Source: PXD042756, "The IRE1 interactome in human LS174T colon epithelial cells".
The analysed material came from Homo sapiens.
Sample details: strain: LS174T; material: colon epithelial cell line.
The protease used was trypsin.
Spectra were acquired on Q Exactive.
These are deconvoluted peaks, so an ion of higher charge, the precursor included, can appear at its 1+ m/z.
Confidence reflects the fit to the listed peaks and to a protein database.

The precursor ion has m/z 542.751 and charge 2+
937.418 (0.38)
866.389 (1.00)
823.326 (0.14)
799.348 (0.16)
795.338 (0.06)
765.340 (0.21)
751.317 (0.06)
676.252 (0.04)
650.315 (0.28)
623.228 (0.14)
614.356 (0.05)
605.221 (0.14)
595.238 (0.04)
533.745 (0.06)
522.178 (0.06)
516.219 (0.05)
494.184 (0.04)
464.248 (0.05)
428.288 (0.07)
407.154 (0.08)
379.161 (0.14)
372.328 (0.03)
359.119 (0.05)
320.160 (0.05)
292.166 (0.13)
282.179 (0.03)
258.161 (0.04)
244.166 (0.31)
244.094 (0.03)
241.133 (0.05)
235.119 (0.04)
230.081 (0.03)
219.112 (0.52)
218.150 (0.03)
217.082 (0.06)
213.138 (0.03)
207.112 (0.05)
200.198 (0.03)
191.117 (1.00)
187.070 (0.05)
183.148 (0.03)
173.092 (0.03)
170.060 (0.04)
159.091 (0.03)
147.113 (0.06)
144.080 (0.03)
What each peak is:
mz,ion
866.389,y8
191.117,a2
219.112,b2
937.418,y9
244.166,y2
650.315,y6
765.340,y7
823.326,b8-H2O
292.166,a3
407.154,int(GEGY)
217.082,int(TD)
533.745,p-H2O++
359.119,int(DGEG)
464.248,y4
320.160,b3
187.070,int(GE)
173.092,int(AT)
244.094,int(GEG)
Call: FATDGEGYKP, 99%
PTMs: none; Explained intensity: 73%; Backbone bonds with an ion: 6 of 9; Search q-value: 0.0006; Protein's organism: Homo sapiens; Precursor neutral mass: 1083.487 Da; Cleavage: one end was not made by the enzyme